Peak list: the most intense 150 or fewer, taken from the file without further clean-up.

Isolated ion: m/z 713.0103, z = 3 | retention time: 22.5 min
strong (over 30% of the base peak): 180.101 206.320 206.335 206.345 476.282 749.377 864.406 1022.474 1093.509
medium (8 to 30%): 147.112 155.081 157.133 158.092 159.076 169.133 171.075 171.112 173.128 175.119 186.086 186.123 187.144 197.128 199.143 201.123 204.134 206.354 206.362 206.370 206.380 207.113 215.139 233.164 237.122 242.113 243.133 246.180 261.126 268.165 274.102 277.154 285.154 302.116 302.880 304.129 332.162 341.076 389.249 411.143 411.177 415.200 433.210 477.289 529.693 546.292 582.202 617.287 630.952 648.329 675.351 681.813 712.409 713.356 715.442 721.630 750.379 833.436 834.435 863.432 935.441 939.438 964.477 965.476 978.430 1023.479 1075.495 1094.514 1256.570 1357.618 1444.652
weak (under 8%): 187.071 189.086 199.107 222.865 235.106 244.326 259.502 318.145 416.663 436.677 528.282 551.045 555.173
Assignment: LM[Oxidation]ATLFSTYASADTGDSGKGK, 99%
Formula: C91H145N23O34S; Precursor error: +2.1 ppm; Explained intensity: 41%; Cleavages seen: 17 of 20; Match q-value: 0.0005; Neutral mass: 2136.009 Da; Order not fixed by the main ion series: L1-M2, G15-D16, G18-K19
Peak labels: 1022.474 -> y11; 1093.509 -> y12; 864.406 -> y9; 749.377 -> y8; 476.282 -> y5; 648.329 -> y7; 1094.514 -> y12 13C; 935.441 -> y10; 261.126 -> b2; 268.165 -> b3-CH4SO; 546.292 -> b5; 1023.479 -> y11 13C; 1444.652 -> y15; 197.128 -> b2-CH4SO; 204.134 -> y2; 433.210 -> b4; 147.112 -> y1; 1357.618 -> y14; 186.123 -> y2-H2O; 415.200 -> b4-H2O; 863.432 -> b8-H2O; 1256.570 -> y13; 389.249 -> y4; 1075.495 -> y12-H2O; 477.289 -> y5 13C; 332.162 -> b3; 675.351 -> b6-H2O; 750.379 -> y8 13C; 274.102 -> internal SAD; 528.282 -> b5-H2O

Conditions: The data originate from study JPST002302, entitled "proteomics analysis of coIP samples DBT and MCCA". Source organism: Mus musculus. Conditions of this sample: treatment: anti-MCCA antibody pull-down. Enzyme: trypsin. Peptides were fragmented with HCD and the spectra were recorded on Q Exactive.